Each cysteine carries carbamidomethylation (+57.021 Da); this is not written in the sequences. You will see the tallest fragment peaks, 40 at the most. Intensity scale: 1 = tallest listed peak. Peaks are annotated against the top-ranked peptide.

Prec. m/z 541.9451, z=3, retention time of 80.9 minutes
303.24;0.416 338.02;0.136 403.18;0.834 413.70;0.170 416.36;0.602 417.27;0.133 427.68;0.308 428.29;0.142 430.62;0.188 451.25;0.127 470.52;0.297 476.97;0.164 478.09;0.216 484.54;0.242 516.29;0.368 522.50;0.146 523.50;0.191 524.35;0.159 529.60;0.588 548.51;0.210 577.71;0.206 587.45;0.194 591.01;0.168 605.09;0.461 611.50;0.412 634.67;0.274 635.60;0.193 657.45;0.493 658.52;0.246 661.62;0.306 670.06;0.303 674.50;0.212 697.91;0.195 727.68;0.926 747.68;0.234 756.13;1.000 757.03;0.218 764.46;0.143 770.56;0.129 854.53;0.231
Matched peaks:
y3: 403.18
y4: 516.29
y6: 674.50
y7^2+: 430.62
b4: 451.25
b7: 764.46
b11^2+: 611.50
b3 or y6^2+: 338.02
y5 or y10^2+: 587.45
Best match: SSYLAELWSALPMR - 99%
Modifications: none | Calculated mass: 1622.8127 Da | Error: +0.5 ppm | Explained intensity: 21% | Cleavages seen: 5 of 13 | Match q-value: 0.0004 | Protein match: TRUD domain-containing protein (Tb11.02.3800, Q385G9) | Location: 363-376 | Precursor neutral mass: 1622.813 Da | Residues whose order the peaks leave open: S1-L4, A5-L7, S9-A10, P12-R14

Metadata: The sample material stems from Trypanosoma brucei brucei TREU927. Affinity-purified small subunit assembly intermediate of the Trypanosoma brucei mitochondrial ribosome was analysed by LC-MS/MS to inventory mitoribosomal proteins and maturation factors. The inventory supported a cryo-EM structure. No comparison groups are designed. The digesting enzyme was trypsin. MS instrument: LTQ Orbitrap Elite. Fragment masses are of low resolution, good to about 0.5 m/z.